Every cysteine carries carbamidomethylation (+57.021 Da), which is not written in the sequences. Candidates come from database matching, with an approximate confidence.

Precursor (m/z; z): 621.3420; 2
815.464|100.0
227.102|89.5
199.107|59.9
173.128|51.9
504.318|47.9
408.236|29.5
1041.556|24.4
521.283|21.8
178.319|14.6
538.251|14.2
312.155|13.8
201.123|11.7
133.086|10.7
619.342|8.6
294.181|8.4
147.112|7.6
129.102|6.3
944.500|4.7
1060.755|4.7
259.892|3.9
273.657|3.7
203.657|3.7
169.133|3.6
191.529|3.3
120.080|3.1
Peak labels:
147.112,y1
294.181,y2
504.318,y4
619.342,y5
815.464,y7
408.236,y7++
944.500,y8
1041.556,y9
521.283,y9++
201.123,b2
129.102,y1-H2O
173.128,a2
199.107,int PE-CO
227.102,int PE
312.155,int PVD
538.251,int PEPVD
120.080,imm(F)
Match: SIPEPVDPLFK
Probability correct: 0.99
Other contenders: none close
Formula: C59H92N12O17
Calculated monoisotopic mass: 1240.6703 Da
Bonds covered: 7 of 10

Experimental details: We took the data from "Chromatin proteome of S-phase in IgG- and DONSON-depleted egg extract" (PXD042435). The origin of the sample is Xenopus laevis. Proteolysis: trypsin. What were the spectra measured on? Orbitrap Fusion Lumos.